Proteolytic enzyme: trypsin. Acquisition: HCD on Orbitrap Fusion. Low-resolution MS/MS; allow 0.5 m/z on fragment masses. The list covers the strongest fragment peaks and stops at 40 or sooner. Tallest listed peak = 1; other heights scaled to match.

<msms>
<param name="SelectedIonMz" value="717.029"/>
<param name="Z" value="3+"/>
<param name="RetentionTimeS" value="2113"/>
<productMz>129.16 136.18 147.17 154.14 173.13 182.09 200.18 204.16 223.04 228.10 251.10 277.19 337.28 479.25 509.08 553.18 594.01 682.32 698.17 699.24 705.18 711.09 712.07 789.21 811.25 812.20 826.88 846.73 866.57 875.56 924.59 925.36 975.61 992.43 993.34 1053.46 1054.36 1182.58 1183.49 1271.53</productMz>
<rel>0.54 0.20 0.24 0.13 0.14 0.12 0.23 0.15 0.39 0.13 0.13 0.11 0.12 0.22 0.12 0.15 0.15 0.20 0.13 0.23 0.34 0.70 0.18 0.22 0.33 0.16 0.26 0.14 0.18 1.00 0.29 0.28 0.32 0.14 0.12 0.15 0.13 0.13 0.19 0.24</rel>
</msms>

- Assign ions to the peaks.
  147.17 -> y(1); 204.16 -> y(2); 479.25 -> y(4); 992.43 -> y(9); 875.56 -> y(16)^2; 975.61 -> y(18)^2; 200.18 -> b(2); 129.16 -> y(1)-H2O; 866.57 -> y(16)-H2O^2; 182.09 -> b(2)-H2O; 826.88 -> b(16)-H2O^2; 711.09 -> precursor-H2O^3

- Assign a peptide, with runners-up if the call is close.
  QATVGDVNTDRPGMLDFKGK (almost certain, 99%)

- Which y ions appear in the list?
  y1, y2, y4, y9, y16 and y18.

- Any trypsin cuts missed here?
  1 found, after K18.

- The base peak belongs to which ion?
  The ion observed at m/z 875.56 is y(16)^2. It represents the last 16 residues (GDVNTDRPGMLDFKGK), charge 2+.